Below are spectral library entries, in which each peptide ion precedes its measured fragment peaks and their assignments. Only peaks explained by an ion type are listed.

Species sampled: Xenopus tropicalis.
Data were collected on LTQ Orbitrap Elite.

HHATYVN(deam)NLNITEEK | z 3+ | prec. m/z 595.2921
Mz 275.125 Int 100 <b2>
Mz 733.373 Int 97 <y6>
Mz 506.245 Int 92 <y4>
Mz 610.271 Int 84 <b5>
Mz 136.076 Int 74 <imm. Y>
Mz 938.409 Int 57 <b8>
Mz 592.261 Int 56 <b5-H2O>
Mz 824.371 Int 46 <b7>
Mz 619.329 Int 46 <y5>
Mz 447.209 Int 45 <b4>
Mz 276.155 Int 44 <y2>
Mz 429.198 Int 43 <b4-H2O>
Mz 129.102 Int 38 <y1-H2O>
Mz 258.144 Int 38 <y2-H2O>
Mz 228.134 Int 34 <int NL>
Mz 328.151 Int 32 <b3-H2O>
Mz 709.341 Int 31 <b6>
Mz 387.187 Int 31 <y3-H2O>
Mz 200.139 Int 28 <int NL-CO>
Mz 1075.526 Int 24 <y9>
Mz 147.113 Int 24 <y1>
Mz 405.198 Int 20 <y3>
Mz 582.277 Int 19 <a5>
Mz 231.097 Int 18 <int TE>
Mz 716.343 Int 18 <y6-NH3>
Mz 230.077 Int 17 <int N(deam)N>
Mz 846.456 Int 17 <y7>
Mz 960.501 Int 17 <y8>
Mz 215.102 Int 16 <b4-H2O^2>
Mz 130.086 Int 15 <y1-NH3>
Mz 346.163 Int 15 <b3>
Mz 360.140 Int 11 <int TEE>
Mz 1058.501 Int 11 <y9-NH3>
Mz 681.349 Int 11 <a6>
Mz 209.103 Int 11 <int HA>
Mz 920.408 Int 11 <b8-H2O>
Mz 247.130 Int 11 <a2>
Mz 412.690 Int 10 <b7^2>
Mz 469.714 Int 9 <b8^2>
Mz 329.149 Int 9 <int VN(deam)N>
Mz 473.219 Int 9 <int HATY>
Mz 296.635 Int 8 <b5-H2O^2>
Mz 488.235 Int 5 <y4-H2O>
Est. probability: 0.98